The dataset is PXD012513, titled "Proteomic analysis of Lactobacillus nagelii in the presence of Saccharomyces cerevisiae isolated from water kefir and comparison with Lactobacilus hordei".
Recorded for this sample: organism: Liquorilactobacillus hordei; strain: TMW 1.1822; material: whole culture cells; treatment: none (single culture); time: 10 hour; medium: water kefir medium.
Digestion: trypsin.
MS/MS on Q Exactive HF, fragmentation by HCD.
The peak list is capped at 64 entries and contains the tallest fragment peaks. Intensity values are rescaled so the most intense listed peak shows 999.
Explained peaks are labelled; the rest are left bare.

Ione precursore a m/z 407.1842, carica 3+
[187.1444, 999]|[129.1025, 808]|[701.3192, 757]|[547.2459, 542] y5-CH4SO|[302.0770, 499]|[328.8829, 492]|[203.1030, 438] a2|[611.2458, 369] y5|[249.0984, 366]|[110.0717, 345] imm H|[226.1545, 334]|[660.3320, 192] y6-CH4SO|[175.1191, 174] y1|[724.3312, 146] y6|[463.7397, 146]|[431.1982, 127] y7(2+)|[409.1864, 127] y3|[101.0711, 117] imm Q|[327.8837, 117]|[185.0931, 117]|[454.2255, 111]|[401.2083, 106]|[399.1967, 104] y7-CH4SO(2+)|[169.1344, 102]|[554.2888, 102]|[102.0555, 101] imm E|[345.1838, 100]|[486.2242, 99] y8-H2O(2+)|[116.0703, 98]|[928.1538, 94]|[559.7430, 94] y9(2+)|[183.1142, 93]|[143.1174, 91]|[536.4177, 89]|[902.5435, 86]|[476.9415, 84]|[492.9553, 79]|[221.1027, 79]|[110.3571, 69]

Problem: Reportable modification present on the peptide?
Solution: Yes, record oxidation on M9.

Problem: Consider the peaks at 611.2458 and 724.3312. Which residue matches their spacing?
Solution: The separation is 113.0854, consistent with leucine or isoleucine (L/I) at residue mass 113.0841.

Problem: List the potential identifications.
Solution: TEQHISDSM(+15.99)R [secure, 99%]

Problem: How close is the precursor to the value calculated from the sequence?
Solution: The calculated m/z comes out at 407.1839, for an error of +0.7 ppm.